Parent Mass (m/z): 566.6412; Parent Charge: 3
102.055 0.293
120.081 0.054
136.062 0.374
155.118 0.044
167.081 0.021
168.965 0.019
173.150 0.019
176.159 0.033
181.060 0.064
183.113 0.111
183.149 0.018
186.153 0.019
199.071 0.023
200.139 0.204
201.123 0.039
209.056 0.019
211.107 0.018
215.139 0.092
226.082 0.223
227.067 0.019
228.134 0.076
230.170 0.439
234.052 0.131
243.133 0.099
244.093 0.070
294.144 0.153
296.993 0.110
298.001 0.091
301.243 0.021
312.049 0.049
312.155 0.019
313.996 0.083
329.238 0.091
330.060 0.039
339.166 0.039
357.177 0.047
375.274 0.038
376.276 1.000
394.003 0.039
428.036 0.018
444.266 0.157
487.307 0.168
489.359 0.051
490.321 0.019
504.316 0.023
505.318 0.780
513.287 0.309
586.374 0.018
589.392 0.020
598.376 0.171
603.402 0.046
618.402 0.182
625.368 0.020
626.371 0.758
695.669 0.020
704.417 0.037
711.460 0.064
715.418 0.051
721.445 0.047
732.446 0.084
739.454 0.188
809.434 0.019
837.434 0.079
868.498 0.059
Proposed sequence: (tmt)-VDS(ph)LLENLEK(tmt), probability 99%
Precursor mass error: -2.1 ppm; Matched intensity: 72%; Cleavages seen: 7 of 9; Measured neutral mass: 1696.902 Da
Peak identities:
102.055  immonium E
200.139  int. NL-CO
215.139  int. LE-CO
226.082  int. EN-H2O
228.134  int. NL
230.170  whole tag
243.133  int. LE
244.093  int. EN
301.243  a1
329.238  b1
339.166  int. LEN-H2O
357.177  int. LEN
376.276  y1
444.266  b2
487.307  y2-H2O
505.318  y2
513.287  b3-H3PO4
618.402  y3
626.371  b4-H3PO4
715.418  y4-NH3
732.446  y4
739.454  b5-H3PO4
809.434  a5
837.434  b5
868.498  b6-H3PO4

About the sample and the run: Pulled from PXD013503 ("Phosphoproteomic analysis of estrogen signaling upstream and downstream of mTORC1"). The biological material was derived from Homo sapiens. Conditions of this sample: strain: MCF-7; material: cells; mixed conditions: estrogen; estrogen plus rapamycin. The measurements were made on Q Exactive.